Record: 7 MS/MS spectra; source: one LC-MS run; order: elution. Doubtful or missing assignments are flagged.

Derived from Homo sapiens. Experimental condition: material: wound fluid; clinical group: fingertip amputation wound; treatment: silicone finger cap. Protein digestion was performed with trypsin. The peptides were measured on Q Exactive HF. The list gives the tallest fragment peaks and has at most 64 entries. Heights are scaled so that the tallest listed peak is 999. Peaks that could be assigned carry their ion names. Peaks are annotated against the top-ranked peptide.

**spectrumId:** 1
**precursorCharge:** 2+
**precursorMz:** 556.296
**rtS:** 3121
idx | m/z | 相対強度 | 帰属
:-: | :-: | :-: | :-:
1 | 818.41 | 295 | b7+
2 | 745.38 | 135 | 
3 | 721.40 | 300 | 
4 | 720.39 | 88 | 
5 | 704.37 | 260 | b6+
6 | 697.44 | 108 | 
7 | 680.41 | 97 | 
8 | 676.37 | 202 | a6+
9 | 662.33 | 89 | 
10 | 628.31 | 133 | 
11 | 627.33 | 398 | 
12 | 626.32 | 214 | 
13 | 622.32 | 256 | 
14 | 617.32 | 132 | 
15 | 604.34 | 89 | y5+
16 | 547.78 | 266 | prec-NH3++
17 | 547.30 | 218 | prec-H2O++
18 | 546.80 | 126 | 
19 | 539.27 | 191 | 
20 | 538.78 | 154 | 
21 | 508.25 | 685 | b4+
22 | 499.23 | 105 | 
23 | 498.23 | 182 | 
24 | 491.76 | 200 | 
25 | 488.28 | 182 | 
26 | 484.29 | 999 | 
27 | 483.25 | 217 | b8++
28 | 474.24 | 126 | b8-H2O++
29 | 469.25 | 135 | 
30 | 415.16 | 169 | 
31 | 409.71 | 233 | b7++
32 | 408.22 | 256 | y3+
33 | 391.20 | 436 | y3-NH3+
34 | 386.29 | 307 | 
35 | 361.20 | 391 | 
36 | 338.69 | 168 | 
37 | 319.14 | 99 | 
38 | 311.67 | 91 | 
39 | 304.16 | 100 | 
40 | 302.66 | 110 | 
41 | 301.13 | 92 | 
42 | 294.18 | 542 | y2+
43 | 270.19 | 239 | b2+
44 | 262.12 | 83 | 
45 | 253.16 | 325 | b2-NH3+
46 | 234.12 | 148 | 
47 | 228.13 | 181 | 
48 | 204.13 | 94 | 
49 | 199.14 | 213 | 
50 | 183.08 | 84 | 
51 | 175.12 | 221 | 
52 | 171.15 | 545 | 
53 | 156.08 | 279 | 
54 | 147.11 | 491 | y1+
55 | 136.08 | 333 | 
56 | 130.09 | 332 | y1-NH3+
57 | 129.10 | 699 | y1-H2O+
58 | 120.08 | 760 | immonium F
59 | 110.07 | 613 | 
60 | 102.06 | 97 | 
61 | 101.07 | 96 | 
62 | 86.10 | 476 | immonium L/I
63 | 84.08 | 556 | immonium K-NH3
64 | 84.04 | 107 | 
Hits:
1. LRVDPVNFK, carrying an aluminium ion in place of three protons (+23.958 Da) at an undetermined site 0.90

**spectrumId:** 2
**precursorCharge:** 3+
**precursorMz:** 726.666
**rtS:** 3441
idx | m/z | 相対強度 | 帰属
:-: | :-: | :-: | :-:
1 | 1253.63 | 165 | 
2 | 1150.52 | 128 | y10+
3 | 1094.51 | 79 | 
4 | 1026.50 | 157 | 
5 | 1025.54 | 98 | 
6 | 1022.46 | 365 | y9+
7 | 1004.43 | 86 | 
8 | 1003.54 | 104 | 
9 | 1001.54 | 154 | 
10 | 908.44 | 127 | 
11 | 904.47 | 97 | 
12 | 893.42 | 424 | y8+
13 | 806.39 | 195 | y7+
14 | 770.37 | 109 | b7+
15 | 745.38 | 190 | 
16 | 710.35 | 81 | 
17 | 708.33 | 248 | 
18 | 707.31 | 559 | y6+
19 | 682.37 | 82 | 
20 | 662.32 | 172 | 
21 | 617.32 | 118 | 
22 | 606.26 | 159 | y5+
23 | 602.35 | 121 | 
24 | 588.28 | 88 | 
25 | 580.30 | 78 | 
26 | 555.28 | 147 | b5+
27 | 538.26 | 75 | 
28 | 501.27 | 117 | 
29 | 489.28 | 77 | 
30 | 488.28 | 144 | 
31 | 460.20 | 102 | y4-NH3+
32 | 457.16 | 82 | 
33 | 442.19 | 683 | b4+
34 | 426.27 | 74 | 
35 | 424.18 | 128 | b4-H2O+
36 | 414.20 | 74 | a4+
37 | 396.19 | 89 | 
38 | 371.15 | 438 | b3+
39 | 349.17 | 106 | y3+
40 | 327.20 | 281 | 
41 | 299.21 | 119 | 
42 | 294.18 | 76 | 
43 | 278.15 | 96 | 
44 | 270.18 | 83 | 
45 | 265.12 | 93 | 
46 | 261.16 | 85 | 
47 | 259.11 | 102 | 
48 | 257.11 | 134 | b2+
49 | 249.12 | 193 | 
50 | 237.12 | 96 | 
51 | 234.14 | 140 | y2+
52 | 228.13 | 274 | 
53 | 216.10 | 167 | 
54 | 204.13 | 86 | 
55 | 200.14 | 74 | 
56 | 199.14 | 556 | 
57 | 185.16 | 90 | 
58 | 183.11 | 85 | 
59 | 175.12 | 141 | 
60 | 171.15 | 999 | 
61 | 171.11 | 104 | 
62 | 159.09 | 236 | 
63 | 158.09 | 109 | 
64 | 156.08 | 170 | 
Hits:
1. [Acetyl]-VDNALQSGNSQESVTEQDSK 0.90
Order taken from the database: V1-D2, Q6-S7, G8-S10, E16-Q17, S19-K20

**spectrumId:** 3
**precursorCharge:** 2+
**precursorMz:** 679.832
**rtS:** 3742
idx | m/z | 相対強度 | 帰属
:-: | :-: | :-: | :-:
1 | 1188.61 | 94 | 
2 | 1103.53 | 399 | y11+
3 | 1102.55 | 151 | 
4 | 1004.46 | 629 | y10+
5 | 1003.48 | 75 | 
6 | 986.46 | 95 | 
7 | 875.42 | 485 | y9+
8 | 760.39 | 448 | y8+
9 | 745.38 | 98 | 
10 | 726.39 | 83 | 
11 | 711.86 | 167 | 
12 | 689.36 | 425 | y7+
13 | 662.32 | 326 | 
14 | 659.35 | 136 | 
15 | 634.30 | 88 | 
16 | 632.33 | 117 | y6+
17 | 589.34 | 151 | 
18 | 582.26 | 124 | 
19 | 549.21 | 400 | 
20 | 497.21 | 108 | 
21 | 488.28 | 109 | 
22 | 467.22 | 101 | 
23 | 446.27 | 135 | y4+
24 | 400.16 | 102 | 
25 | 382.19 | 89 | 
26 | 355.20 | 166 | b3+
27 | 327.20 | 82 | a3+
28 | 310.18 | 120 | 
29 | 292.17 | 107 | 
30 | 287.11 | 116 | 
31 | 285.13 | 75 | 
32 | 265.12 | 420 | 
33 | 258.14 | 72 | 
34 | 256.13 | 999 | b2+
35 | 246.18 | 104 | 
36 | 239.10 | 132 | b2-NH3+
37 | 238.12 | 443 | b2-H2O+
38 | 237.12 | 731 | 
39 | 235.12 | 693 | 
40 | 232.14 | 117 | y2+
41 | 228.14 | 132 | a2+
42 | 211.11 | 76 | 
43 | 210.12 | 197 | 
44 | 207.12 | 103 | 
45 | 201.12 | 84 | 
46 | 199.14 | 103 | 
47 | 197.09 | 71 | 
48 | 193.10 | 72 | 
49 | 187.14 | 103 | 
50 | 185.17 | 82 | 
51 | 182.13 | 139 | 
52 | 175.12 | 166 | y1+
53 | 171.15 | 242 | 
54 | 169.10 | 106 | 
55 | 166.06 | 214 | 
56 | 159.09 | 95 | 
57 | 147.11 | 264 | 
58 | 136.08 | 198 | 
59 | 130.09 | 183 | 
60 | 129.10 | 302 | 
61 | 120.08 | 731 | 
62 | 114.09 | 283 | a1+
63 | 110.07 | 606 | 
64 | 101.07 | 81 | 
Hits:
1. [Acetyl]-VNVEDAGGETLGR 0.65
2. other 0.35

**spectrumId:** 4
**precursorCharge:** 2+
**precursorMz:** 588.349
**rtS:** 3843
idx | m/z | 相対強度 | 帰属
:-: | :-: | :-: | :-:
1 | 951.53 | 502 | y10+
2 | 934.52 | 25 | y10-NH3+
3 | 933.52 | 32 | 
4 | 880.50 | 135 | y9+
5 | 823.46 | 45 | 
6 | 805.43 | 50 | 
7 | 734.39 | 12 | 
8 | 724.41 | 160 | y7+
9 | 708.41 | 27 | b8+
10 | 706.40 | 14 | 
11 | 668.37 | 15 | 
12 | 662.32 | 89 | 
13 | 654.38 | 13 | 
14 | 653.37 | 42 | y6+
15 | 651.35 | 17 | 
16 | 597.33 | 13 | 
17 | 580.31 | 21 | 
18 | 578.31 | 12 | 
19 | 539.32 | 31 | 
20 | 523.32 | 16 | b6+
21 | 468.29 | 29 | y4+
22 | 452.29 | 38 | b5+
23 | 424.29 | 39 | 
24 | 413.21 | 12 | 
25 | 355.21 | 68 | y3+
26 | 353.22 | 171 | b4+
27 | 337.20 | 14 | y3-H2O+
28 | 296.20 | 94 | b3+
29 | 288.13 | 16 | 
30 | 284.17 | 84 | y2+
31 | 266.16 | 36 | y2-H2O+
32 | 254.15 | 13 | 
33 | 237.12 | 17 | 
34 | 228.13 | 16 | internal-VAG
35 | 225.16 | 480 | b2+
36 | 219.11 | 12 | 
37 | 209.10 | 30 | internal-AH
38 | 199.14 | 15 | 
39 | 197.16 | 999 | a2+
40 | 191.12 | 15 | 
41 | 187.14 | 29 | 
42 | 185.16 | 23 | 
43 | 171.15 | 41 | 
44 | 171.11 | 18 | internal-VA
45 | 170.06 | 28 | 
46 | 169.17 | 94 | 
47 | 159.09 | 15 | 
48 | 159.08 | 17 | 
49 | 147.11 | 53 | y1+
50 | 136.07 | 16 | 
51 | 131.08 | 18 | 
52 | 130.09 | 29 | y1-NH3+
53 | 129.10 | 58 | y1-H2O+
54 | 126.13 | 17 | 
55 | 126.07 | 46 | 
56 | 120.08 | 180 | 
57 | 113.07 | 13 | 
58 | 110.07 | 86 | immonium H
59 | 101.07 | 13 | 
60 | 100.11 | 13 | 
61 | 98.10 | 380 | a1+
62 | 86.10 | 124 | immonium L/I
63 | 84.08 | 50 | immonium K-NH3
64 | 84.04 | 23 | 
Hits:
1. [Delta:H(2)C(2)]-VVAGVANALAHK 0.80
2. other 0.20

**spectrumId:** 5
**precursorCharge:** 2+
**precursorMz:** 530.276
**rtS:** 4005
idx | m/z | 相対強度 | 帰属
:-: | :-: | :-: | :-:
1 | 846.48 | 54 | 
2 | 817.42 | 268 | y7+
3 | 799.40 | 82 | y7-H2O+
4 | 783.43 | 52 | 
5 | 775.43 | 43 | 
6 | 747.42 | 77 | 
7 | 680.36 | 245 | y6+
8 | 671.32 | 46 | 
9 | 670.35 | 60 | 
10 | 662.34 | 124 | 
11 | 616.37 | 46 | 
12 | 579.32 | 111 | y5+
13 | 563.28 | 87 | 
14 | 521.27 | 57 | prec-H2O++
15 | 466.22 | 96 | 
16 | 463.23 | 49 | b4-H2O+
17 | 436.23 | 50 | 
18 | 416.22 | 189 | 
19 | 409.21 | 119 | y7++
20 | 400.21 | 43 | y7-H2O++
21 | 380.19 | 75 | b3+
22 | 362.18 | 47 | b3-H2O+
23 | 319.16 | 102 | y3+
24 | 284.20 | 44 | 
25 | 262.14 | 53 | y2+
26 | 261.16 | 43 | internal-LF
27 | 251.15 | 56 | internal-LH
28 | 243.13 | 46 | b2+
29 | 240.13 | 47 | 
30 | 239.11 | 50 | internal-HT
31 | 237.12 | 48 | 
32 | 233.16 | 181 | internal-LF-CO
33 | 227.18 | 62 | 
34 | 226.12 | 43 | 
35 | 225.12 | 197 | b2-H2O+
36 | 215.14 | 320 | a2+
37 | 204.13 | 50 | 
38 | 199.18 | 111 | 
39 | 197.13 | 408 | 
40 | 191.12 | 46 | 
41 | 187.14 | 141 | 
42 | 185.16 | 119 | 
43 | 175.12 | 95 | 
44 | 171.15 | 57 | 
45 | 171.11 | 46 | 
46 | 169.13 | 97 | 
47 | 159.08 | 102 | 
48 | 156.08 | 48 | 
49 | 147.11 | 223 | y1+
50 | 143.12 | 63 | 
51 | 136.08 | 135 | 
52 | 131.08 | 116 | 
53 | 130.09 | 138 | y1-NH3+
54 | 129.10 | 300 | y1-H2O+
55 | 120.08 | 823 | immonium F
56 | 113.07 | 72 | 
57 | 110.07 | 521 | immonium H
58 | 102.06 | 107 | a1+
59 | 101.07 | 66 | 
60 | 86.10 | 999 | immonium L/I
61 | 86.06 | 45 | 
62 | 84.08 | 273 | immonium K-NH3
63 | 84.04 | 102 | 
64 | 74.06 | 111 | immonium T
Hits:
1. [Acetyl]-SLHTLFGDK 0.85
2. other 0.15
Protein: Albumin (ALB, P02768)
Position in protein: 89-97
Species: Homo sapiens
Order taken from the database: S1-L2, L5-F6

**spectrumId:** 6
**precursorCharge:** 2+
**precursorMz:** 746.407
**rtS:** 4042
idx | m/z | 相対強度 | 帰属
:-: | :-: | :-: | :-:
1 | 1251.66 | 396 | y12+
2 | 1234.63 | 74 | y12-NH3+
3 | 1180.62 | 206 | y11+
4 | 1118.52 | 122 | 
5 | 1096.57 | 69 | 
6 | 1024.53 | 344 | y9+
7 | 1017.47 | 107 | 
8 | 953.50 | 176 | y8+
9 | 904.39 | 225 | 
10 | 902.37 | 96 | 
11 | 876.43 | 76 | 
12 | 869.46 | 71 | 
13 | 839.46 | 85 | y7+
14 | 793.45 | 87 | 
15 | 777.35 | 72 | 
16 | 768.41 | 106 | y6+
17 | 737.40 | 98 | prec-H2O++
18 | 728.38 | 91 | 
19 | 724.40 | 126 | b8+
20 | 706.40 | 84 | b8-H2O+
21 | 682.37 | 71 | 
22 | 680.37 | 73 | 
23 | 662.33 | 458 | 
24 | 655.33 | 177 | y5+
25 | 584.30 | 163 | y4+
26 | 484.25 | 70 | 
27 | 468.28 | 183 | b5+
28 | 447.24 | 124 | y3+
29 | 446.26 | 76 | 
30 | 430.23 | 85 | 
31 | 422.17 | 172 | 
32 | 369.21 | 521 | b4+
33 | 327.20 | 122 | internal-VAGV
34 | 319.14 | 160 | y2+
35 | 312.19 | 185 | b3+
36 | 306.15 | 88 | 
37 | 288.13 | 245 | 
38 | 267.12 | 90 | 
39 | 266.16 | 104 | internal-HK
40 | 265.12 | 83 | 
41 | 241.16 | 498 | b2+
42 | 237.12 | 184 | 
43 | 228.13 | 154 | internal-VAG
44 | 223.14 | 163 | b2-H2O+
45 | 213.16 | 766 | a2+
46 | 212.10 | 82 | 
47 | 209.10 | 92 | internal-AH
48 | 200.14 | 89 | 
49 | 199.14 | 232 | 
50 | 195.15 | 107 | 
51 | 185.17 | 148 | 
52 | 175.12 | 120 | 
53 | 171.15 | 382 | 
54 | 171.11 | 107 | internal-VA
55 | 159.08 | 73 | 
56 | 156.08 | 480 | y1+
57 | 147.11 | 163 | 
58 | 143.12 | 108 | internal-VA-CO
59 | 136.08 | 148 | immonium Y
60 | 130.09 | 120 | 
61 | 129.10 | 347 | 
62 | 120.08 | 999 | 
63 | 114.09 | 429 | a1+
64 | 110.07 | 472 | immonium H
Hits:
1. [Acetyl]-VVAGVANALAHKYH 0.85
2. other 0.15
Order taken from the database: V1-V2

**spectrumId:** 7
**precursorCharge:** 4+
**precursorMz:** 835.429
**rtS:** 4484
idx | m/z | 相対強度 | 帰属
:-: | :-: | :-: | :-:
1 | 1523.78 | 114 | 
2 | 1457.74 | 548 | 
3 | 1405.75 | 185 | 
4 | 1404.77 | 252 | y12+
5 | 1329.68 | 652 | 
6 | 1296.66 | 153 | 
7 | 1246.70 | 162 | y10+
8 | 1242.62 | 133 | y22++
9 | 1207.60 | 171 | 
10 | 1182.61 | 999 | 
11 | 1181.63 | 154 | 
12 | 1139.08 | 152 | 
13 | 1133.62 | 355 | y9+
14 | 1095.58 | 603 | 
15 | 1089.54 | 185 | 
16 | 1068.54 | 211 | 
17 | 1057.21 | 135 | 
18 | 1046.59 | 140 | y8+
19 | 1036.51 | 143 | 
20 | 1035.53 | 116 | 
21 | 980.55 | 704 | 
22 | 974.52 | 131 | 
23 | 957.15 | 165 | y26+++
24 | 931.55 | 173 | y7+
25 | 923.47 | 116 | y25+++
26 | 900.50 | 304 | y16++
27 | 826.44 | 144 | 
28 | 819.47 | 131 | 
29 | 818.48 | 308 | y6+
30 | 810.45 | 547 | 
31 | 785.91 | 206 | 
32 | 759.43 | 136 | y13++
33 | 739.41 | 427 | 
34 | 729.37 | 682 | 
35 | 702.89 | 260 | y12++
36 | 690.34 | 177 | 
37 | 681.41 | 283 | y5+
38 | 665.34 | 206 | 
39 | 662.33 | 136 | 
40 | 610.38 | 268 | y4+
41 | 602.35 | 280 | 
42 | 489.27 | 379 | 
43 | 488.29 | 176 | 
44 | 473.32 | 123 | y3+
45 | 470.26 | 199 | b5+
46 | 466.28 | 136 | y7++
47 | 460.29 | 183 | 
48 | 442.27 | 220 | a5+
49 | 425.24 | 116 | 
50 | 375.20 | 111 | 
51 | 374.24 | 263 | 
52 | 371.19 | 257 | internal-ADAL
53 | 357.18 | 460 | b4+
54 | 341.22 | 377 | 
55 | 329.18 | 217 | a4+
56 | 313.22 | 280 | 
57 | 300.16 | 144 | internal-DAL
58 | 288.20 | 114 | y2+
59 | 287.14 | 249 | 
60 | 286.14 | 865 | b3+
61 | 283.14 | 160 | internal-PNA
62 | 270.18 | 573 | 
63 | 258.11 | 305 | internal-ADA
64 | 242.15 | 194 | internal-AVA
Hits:
1. VADALTNAVAHVDDM[Oxidation]PNALSALSDLHAHK[Carbamidomethyl]LR 0.60
2. VADALTNAVAHVDDM[Oxidation]PNALSALSDLHAH[Carbamidomethyl]KLR 0.10
3. other 0.30